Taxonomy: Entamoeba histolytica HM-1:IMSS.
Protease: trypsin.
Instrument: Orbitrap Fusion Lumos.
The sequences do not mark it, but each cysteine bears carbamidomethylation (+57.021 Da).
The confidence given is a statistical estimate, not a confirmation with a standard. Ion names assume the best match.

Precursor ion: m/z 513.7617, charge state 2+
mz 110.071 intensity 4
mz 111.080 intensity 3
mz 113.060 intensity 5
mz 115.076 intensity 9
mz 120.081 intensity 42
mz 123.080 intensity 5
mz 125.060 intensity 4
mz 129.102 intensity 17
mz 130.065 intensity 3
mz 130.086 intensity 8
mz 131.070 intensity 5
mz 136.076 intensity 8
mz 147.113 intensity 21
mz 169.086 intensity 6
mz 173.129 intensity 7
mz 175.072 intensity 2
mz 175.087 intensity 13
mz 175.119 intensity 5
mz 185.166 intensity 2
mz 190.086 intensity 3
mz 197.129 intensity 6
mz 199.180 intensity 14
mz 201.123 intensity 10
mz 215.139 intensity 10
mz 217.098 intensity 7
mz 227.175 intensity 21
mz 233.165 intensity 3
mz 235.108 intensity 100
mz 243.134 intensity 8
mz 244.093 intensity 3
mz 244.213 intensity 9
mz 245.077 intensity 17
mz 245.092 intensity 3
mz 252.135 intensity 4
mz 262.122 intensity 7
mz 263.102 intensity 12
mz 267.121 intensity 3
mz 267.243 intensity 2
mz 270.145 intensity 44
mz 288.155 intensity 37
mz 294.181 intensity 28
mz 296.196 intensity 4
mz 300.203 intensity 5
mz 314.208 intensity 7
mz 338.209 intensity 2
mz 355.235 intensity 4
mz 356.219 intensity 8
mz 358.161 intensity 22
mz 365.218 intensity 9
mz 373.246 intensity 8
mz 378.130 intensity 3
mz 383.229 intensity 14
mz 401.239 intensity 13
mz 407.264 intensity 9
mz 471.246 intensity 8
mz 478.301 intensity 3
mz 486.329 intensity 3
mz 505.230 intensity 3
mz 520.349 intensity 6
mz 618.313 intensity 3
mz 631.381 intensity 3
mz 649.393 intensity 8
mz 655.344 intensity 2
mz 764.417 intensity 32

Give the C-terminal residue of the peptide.
Lysine, written K.

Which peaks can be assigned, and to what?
[(147.113, "y1"), (294.181, "y2"), (407.264, "y3"), (520.349, "y4"), (649.393, "y5"), (764.417, "y6"), (263.102, "b2"), (378.130, "b3"), (129.102, "y1-H2O"), (130.086, "y1-NH3"), (631.381, "y5-H2O"), (245.092, "b2-H2O"), (235.108, "a2"), (338.209, "int ELL-H2O"), (356.219, "int ELL"), (358.161, "int DEL"), (471.246, "int DELL"), (505.230, "int FDEL"), (120.081, "Imm-F")]

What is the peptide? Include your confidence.
1. DFDELLFK	99%

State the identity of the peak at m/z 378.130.
Ion: b3. m/z: 378.130. Corresponds to the first 3 residues (DFD), charge 1+.